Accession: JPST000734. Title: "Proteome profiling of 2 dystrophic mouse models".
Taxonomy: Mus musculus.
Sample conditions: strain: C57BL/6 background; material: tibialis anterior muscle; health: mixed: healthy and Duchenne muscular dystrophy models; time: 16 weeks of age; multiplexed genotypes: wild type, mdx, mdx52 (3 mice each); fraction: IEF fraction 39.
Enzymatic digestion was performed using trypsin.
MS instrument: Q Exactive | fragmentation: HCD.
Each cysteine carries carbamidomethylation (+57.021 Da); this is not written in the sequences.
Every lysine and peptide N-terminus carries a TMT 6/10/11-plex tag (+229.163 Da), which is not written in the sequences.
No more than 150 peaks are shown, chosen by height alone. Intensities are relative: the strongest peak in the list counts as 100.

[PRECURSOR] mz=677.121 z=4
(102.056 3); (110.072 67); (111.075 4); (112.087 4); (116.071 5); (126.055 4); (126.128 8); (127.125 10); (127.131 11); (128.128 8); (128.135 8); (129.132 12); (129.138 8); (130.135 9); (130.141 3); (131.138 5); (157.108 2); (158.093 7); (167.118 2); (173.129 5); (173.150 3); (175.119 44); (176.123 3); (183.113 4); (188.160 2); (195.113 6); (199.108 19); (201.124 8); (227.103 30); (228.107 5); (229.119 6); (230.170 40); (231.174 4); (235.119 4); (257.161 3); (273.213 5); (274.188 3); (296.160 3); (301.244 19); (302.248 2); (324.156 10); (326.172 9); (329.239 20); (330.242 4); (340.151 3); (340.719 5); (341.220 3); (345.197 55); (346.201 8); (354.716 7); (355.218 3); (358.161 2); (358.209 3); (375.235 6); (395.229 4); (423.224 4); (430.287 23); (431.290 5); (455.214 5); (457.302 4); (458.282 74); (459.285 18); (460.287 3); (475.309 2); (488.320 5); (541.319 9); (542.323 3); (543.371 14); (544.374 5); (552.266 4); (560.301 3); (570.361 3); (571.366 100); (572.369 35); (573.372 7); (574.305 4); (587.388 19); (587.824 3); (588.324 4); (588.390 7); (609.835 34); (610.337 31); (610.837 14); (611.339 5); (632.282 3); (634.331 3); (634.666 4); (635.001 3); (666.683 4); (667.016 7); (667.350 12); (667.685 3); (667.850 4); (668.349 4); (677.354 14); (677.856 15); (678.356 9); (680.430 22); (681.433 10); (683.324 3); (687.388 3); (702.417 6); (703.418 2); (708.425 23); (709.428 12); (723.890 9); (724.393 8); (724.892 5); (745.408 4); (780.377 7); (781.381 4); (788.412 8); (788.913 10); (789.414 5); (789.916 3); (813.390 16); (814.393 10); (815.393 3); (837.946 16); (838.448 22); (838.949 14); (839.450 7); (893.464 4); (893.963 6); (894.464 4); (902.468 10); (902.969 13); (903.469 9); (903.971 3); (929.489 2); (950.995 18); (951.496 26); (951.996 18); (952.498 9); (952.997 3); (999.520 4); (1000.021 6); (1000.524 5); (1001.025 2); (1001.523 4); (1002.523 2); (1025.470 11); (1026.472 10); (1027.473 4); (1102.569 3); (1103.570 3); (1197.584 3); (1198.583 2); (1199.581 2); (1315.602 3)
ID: DILHPPEVELDVTCRDVITVR
P(correct): 99%
Modified residues: only the fixed ones; Monoisotopic mass: 2704.4421 Da; Bond coverage: 18 of 20; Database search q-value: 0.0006; Protein: Titin (Ttn, A2ASS6); Species: Mus musculus; Order taken from the database: T13-R15
Matched peaks: 102.056 = imm. E | 110.072 = imm. H | 111.075 = imm. H isotope | 112.087 = imm. R-NH3 | 126.128 = tag reporter | 127.125 = tag reporter | 127.131 = tag reporter | 128.128 = tag reporter | 128.135 = tag reporter | 129.132 = tag reporter | 129.138 = tag reporter | 130.135 = tag reporter | 130.141 = tag reporter | 131.138 = tag reporter | 157.108 = y1-H2O | 158.093 = y1-NH3 | 167.118 = int(PP-CO) | 173.129 = int(VT-CO) | 175.119 = y1 | 176.123 = y1 isotope | 183.113 = int(VT-H2O) | 195.113 = int(PP) | 199.108 = int(PE-CO) | 201.124 = int(VT) | 227.103 = int(PE) | 228.107 = int(PE) isotope | 229.119 = int(EV) | 230.170 = intact tag | 231.174 = intact tag isotope | 235.119 = int(HP) | 257.161 = y2-NH3 | 274.188 = y2 | 324.156 = int(PPE) | 326.172 = int(PEV) | 340.151 = int(EVE-H2O) | 345.197 = b1 | 346.201 = b1 isotope | 354.716 = b4^2+ | 355.218 = b4^2+ isotope | 358.161 = int(EVE) | 358.209 = y3-NH3 | 375.235 = y3 | 423.224 = int(PPEV) | 430.287 = a2 | 431.290 = a2 isotope | 455.214 = int(PEVE) | 458.282 = b2 | 459.285 = b2 isotope | 460.287 = b2 2nd isotope | 488.320 = y4 | 543.371 = a3 | 544.374 = a3 isotope | 552.266 = int(PPEVE) | 560.301 = y9^2+ | 570.361 = y5-NH3 | 571.366 = b3 | 572.369 = b3 isotope | 573.372 = b3 2nd isotope | 587.388 = y5 | 588.390 = y5 isotope | 609.835 = y10^2+ | 610.337 = y10^2+ isotope | 610.837 = y10^2+ 2nd isotope | 611.339 = y10^2+ 3rd isotope | 634.331 = y16^3+ | 634.666 = y16^3+ isotope | 635.001 = y16^3+ 2nd isotope | 666.683 = y17^3+ | 667.016 = y17^3+ isotope | 667.350 = y11^2+ | 667.850 = y11^2+ isotope | 668.349 = y11^2+ 2nd isotope | 680.430 = a4 | 681.433 = a4 isotope | 683.324 = int(PEVELD) | 702.417 = y6 | 703.418 = y6 isotope | 708.425 = b4 | 709.428 = b4 isotope | 723.890 = y12^2+ | 724.393 = y12^2+ isotope | 724.892 = y12^2+ 2nd isotope | 788.412 = y13^2+ | 788.913 = y13^2+ isotope | 789.414 = y13^2+ 2nd isotope | 789.916 = y13^2+ 3rd isotope | 837.946 = y14^2+ | 838.448 = y14^2+ isotope | 838.949 = y14^2+ 2nd isotope | 839.450 = y14^2+ 3rd isotope | 893.464 = y15-H2O^2+ | 893.963 = y15-NH3^2+ | 894.464 = y15-NH3^2+ isotope | 902.468 = y15^2+ | 902.969 = y15^2+ isotope | 903.469 = y15^2+ 2nd isotope | 903.971 = y15^2+ 3rd isotope | 950.995 = y16^2+ | 951.496 = y16^2+ isotope | 951.996 = y16^2+ 2nd isotope | 952.498 = y16^2+ 3rd isotope | 999.520 = y17^2+ | 1000.021 = y17^2+ isotope | 1000.524 = y17^2+ 2nd isotope | 1001.025 = y17^2+ 3rd isotope | 1102.569 = y9-NH3 | 1103.570 = y9-NH3 isotope